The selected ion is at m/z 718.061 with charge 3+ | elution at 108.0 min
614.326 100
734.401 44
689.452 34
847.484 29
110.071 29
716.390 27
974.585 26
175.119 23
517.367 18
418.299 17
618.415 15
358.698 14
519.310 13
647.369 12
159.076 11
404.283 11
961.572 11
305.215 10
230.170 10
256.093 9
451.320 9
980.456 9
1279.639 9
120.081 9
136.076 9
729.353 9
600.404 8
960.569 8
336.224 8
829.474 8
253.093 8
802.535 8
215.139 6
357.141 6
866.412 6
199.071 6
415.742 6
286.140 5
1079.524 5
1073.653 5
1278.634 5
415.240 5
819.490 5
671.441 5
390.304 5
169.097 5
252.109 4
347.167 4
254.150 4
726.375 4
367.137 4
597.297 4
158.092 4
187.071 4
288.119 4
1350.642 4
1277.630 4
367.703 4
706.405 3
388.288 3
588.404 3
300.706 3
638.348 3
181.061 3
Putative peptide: [TMTpro]-LVTAIGDVVNHDPAVGDR [0.99]
Mods: a TMTpro tag on the N-terminus | Molecular formula: C87[13C]7H155N25[15N]2O30 | Calculated mass: 2151.1609 Da | Cleavages seen: 13 of 17 | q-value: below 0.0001 | Species: Homo sapiens | Order not fixed by the main ion series: G6-D7, P13-V15, G16-D17
Labelled peaks: {"y1 +R": 175.12, "y3 +GD": 347.17, "y6 +PAV": 614.33, "y7 +D": 729.35, "y8 +H": 866.41, "y9 +N": 980.46, "y10 +V": 1079.52, "y13 +GDV": 1350.64, "b1 +[TMTpro]-L": 418.30, "b2 +V": 517.37, "b3 +T": 618.42, "b4 +A": 689.45, "b5 +I": 802.54, "b7 +GD": 974.59, "b8 +V": 1073.65, "y1-NH3": 158.09, "y6-NH3": 597.30, "b3-H2O": 600.40, "b4-H2O": 671.44, "a1": 390.30, "int(PA)": 169.10, "int(NH)": 252.11, "int(HD)": 253.09, "int(IGD)": 286.14, "int(NHD)": 367.14, "imm. H": 110.07, "whole tag": 305.22}

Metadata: Organism: Homo sapiens. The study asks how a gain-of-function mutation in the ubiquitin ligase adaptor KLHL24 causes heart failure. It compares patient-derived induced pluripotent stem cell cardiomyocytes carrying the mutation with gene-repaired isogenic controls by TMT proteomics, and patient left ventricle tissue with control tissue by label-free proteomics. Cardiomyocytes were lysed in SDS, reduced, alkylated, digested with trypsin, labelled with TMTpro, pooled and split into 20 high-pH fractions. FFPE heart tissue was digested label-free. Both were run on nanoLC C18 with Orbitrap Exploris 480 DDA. The enzyme used for digestion was trypsin. Instrument: Orbitrap Exploris 480; fragmentation: HCD.